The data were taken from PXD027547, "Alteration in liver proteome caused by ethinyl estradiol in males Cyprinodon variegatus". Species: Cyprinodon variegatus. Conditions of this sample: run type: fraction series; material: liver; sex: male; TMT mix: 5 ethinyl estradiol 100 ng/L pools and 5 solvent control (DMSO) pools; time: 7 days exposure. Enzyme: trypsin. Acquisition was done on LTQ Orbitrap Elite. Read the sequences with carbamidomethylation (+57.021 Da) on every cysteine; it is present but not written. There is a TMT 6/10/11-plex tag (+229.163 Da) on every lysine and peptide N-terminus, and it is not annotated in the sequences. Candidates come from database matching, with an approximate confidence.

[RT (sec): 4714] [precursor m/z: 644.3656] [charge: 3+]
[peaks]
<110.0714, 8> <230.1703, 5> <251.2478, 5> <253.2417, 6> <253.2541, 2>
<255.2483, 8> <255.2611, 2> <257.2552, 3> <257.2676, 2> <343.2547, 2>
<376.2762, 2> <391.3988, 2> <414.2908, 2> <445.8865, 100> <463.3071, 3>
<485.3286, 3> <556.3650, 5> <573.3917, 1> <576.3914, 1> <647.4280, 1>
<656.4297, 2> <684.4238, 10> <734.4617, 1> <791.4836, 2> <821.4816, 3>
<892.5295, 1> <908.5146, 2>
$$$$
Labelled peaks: 376.2762 (y1); 463.3071 (y2); 576.3914 (y3); 647.4280 (y4); 734.4617 (y5); 791.4836 (y6); 892.5295 (y7); 343.2547 (b1); 414.2908 (b2); 485.3286 (b3); 556.3650 (b4); 684.4238 (b5); 821.4816 (b6); 908.5146 (b7); 656.4297 (a5); 110.0714 (imm. H); 230.1703 (whole tag)
Match: IAAAQHSMTGSAISK
Probability correct: 99%
Mass error: +2.0 ppm; Bonds covered: 14 of 14; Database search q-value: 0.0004; Precursor neutral mass: 1930.075 Da